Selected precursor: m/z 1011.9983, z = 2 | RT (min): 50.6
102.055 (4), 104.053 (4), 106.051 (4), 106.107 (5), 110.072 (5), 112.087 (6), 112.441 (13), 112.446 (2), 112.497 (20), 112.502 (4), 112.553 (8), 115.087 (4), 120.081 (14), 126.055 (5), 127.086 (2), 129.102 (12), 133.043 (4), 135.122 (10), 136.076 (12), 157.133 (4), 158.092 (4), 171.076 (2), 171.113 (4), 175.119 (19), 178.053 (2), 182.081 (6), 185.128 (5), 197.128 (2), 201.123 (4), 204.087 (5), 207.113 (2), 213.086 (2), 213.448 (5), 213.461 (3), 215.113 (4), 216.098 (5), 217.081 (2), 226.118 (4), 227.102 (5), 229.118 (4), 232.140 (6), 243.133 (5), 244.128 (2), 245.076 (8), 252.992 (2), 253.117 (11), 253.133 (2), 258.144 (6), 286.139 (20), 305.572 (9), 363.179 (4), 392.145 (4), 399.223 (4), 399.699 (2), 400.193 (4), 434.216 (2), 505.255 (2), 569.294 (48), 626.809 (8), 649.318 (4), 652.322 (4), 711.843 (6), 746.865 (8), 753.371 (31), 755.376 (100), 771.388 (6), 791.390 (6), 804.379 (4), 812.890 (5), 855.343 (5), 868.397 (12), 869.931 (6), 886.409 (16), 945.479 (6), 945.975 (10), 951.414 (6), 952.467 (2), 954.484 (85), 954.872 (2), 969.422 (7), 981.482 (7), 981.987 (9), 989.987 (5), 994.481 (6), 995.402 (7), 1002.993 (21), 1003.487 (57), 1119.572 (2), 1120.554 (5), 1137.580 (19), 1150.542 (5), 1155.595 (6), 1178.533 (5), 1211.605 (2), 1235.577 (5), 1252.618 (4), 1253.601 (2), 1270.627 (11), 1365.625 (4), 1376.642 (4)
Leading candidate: DGIIDKEDLRDTFAAMGR
Probability correct: 99%
Chemical formula: C85H139N25O30S
Precursor mass error: -1.0 ppm
Assignments: 102.055 imm E, 104.053 imm M, 112.087 imm R-NH3, 120.081 imm F, 158.092 y1-NH3, 171.113 internal-GI, 175.119 y1, 201.123 internal-ID-CO, 215.113 y2-NH3, 217.081 internal-DT, 229.118 internal-ID, 232.140 y2, 244.128 internal-DK, 245.076 internal-ED, 258.144 a3, 286.139 b3, 363.179 y3, 399.223 b4, 434.216 y4, 505.255 y5, 569.294 y10^2, 626.809 y11^2, 652.322 y6, 746.865 y13-NH3^2, 753.371 y7, 755.376 y13^2, 771.388 b7, 804.379 y14-NH3^2, 812.890 y14^2, 868.397 y8, 886.409 b8, 945.479 y17-H2O^2, 945.975 y17-NH3^2, 954.484 y17^2, 981.482 b9-H2O, 1002.993 precursor-H2O^2, 1003.487 precursor-NH3^2, 1119.572 y10-H2O, 1120.554 y10-NH3, 1137.580 y10, 1155.595 b10, 1235.577 y11-NH3, 1252.618 y11, 1253.601 b11-NH3, 1270.627 b11

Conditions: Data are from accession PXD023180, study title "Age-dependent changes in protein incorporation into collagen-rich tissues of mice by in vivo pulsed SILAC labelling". The sample is from Mus musculus. Protein digestion was performed with trypsin. Fragmented using HCD.